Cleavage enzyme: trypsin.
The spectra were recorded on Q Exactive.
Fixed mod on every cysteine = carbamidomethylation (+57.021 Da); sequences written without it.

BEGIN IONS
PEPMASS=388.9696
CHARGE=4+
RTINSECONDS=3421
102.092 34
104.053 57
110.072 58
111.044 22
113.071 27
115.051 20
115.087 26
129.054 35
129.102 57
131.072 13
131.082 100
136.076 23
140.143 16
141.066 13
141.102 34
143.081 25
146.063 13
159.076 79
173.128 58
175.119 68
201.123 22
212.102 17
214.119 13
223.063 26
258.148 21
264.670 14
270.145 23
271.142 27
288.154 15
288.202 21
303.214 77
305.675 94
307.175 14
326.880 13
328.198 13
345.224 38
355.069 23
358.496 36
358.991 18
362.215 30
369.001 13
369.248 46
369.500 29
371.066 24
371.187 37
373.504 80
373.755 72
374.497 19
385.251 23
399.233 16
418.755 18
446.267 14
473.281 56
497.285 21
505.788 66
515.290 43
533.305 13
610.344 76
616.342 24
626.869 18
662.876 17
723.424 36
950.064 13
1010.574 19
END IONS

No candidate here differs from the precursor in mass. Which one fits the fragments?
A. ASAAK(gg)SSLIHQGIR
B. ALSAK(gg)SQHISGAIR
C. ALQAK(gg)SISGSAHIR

Answer: A, ASAAK(gg)SSLIHQGIR. Matches (b and y ions) = 13 for A, 2 for B and 3 for C.

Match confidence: high
Peak assignments: {"H immonium": 110.072, "a2": 131.082, "b2-H2O": 141.066, "b2": 159.076, "y1": 175.119, "b3-H2O": 212.102, "SSL-H2O internal": 270.145, "SSL internal": 288.154, "y2": 288.202, "y5^2": 305.675, "y3-NH3": 328.198, "y3": 345.224, "y6^2": 362.215, "y7^2": 418.755, "y4": 473.281, "y9-NH3^2": 497.285, "y9^2": 505.788, "y5": 610.344, "y10^2": 626.869, "y6": 723.424, "y9": 1010.574}